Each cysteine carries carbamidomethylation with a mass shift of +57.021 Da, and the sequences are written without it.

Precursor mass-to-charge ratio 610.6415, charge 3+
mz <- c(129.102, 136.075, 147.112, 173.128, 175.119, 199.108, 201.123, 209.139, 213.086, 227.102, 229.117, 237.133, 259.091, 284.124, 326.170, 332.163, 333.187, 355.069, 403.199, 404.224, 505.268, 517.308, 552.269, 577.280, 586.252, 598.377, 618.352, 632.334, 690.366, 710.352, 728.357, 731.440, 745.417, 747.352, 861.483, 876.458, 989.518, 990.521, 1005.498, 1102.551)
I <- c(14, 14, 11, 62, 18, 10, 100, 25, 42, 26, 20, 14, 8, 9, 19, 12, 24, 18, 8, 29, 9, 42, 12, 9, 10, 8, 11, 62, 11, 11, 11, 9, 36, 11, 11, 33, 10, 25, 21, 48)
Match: TVMAPDLPEMLDLAGTR (99%)
Molecular formula: C78H132N20O26S2
Error: -2.0 ppm
Matched intensity: 74%
Backbone bonds with an ion: 12 of 16
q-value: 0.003
Neutral mass: 1828.903 Da
Specificity: one end was not made by the enzyme
Order not shown by the fragments: T1-V2, P5-L7, G15-T16
Fragment annotation:
- 173.128: a2
- 175.119: y1
- 199.108: int. PE-CO
- 201.123: b2
- 213.086: int. PD
- 227.102: int. PE
- 229.117: int. DL
- 284.124: int. APD
- 326.170: int. PDL
- 332.163: b3
- 333.187: y3
- 403.199: b4
- 404.224: y4
- 517.308: y5
- 586.252: int. PEMLD
- 632.334: y6
- 710.352: b7-H2O
- 728.357: b7
- 745.417: y7
- 876.458: y8
- 1005.498: y9
- 1102.551: y10

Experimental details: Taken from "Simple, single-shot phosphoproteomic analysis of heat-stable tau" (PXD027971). The study's record names Macaca mulatta and Rattus norvegicus. Conditions of this sample: material: dorsolateral prefrontal cortex; time: 19.5 years of age; age group: aged, low tau phosphorylation; extract: heat-stable fraction, total lysate (unenriched). The peptides result from digestion with trypsin. The instrument was Q Exactive.